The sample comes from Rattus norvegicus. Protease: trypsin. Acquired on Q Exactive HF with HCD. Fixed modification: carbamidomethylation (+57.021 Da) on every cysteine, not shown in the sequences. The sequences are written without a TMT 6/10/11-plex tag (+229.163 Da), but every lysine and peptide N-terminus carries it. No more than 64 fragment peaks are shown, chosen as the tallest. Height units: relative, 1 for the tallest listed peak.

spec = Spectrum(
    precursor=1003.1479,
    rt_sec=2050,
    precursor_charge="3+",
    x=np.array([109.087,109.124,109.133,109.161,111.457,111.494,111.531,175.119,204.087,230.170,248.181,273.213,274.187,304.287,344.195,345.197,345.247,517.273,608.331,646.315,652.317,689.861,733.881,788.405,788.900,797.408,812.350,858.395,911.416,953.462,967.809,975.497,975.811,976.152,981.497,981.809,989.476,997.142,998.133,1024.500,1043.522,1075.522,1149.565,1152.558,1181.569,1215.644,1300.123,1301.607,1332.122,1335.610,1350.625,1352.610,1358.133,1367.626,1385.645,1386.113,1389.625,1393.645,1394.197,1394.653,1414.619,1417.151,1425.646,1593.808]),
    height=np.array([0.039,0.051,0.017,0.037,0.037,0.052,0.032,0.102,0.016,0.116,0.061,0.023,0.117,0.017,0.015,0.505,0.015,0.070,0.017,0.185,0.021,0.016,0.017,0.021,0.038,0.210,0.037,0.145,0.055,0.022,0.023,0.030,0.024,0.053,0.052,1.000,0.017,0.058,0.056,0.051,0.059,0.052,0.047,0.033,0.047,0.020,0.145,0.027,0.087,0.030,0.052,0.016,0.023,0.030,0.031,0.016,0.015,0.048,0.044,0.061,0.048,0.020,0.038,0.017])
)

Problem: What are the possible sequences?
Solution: N(deam)GSYCVLQM(ox)DQSYKPDENEVR, 0.99

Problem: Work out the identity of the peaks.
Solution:
- 981.81: parent-CH4SO+++
- 345.20: b1
- 797.41: y11++
- 646.32: y5
- 858.40: y7
- 1300.12: y20-CH4SO++
- 274.19: y2
- 230.17: whole tag
- 175.12: y1
- 1332.12: y20++
- 517.27: y4
- 997.14: parent-H2O+++
- 911.42: b6
- 1075.52: b14++
- 1350.63: b10-CH4SO
- 1024.50: b7
- 1414.62: b10
- 1181.57: b16++
- 788.90: y11-NH3++
- 812.35: b5
- 1152.56: b8
- 1367.63: b19++
- 788.41: y11-H2O++
- 652.32: b4
- 1215.64: y8
- 1417.15: b20++
- 1593.81: y11
- 608.33: y8++
- 689.86: y9++